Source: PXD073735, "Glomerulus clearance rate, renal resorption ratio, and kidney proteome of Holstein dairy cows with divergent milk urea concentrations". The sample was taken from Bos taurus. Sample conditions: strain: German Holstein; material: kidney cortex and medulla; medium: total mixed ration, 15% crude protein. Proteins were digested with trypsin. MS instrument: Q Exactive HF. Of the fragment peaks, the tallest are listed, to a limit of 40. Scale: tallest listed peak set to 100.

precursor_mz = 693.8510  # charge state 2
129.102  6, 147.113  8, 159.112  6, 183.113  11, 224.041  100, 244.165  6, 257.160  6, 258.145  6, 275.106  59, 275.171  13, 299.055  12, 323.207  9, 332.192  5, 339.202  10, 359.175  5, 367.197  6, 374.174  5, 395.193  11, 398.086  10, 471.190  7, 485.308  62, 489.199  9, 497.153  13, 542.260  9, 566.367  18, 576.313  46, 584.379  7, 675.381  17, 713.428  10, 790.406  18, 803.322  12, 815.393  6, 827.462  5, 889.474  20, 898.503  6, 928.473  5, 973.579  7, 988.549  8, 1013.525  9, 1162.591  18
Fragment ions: 147.113 y1 | 275.171 y2 | 485.308 y4 | 584.379 y5 | 827.462 y7 | 898.503 y8 | 1013.525 y9 | 275.106 b2 | 374.174 b3 | 489.199 b4 | 803.322 b7 | 129.102 y1-H2O | 257.160 y2-H2O | 258.145 y2-NH3 | 471.190 b4-H2O | 339.202 internal-PIQ
Proposed peptide: [Formyl]-VM[Oxidation]VDANEVPIQK, probability 90%
PTMs: formylation on the N-terminus and oxidation on M2 | Formula: C59H99N15O21S | Precursor error: +1.0 ppm | Matched intensity: 38% | Bond coverage: 8 of 11 | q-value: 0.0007 | Measured neutral mass: 1385.687 Da | Order taken from the database: V1-M2, N6-E7, P9-I10